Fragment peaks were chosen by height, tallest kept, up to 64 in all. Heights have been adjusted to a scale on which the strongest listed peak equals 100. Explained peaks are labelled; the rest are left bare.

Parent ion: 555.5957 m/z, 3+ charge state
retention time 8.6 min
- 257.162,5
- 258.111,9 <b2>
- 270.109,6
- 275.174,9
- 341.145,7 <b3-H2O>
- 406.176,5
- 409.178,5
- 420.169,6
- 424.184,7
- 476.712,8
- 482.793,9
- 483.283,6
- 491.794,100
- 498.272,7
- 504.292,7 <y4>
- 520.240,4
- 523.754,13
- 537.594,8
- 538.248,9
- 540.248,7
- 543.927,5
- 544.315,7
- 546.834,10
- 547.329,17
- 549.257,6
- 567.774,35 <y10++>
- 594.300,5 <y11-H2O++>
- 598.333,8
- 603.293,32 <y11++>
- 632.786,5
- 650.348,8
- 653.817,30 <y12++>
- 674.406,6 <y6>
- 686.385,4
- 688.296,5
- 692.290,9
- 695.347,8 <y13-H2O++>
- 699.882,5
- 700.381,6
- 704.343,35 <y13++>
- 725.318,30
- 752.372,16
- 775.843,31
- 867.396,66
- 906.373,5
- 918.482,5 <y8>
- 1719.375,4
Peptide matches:
1. EQTTASEEDGLSNRK	very high
Bonds covered: 7 of 14
Source protein: Conserved domain protein (MXAN_3353, Q1D723)
Residues: 137-151
Taxon: Myxococcus xanthus
Stretches of unproven order: E1-Q2, S6-E7, E8-D9, G10-L11, S12-K15

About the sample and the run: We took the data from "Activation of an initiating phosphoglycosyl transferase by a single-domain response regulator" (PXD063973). Biological source: Myxococcus xanthus DK 1622. Conditions of this sample: strain: DK1622 background; material: cells. The proteins had been digested by trypsin. Spectra were acquired by HCD fragmentation; the instrument was Orbitrap Exploris 480.